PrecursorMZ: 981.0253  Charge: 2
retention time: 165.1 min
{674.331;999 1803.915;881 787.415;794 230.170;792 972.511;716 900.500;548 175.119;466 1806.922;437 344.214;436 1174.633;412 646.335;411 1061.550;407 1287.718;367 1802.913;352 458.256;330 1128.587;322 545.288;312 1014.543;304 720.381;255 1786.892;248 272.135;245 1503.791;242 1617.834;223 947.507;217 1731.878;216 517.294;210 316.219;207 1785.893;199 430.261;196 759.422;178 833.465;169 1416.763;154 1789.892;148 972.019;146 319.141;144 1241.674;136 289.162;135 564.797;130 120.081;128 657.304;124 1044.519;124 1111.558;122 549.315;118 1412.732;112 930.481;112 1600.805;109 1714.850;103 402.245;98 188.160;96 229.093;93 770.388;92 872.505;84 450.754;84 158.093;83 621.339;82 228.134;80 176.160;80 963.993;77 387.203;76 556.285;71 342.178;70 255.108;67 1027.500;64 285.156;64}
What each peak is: 175.119 -> y1; 289.162 -> y2; 402.245 -> y3; 549.315 -> y4; 720.381 -> y6; 833.465 -> y7; 947.507 -> y8; 1061.550 -> y9; 1174.633 -> y10; 1287.718 -> y11; 1416.763 -> y12; 1503.791 -> y13; 1617.834 -> y14; 344.214 -> b1; 458.256 -> b2; 545.288 -> b3; 674.331 -> b4; 787.415 -> b5; 900.500 -> b6; 1014.543 -> b7; 1128.587 -> b8; 1241.674 -> b9; 1412.732 -> b11; 158.093 -> y1-NH3; 272.135 -> y2-NH3; 646.335 -> y5-NH3; 930.481 -> y8-NH3; 1044.519 -> y9-NH3; 1600.805 -> y14-NH3; 657.304 -> b4-NH3; 770.388 -> b5-NH3; 1111.558 -> b8-NH3; 316.219 -> a1; 430.261 -> a2; 517.294 -> a3; 759.422 -> a5; 872.505 -> a6; 972.019 -> p-H2O 2+; 972.511 -> p-NH3 2+; 228.134 -> internal LN; 229.093 -> internal NN; 285.156 -> internal NLG; 319.141 -> internal GNF; 342.178 -> internal LNN; 120.081 -> F immonium; 230.170 -> cleaved tag
Top candidate: [TMT6plex]-NNSELLNNLGNFINR - confident
Modified residues: a TMT 6/10/11-plex tag on the N-terminus
Elemental formula: C81[13C]4H138N25[15N]O27
Precursor error: +1.6 ppm
Explained intensity: 78%
Bond coverage: 13 of 14
Organism: Homo sapiens
Order taken from the database: G10-N11

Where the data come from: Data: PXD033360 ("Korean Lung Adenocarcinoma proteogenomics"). organism=Homo sapiens. Enzyme: trypsin. The fragmentation method was HCD, and the measurements were made on Q Exactive.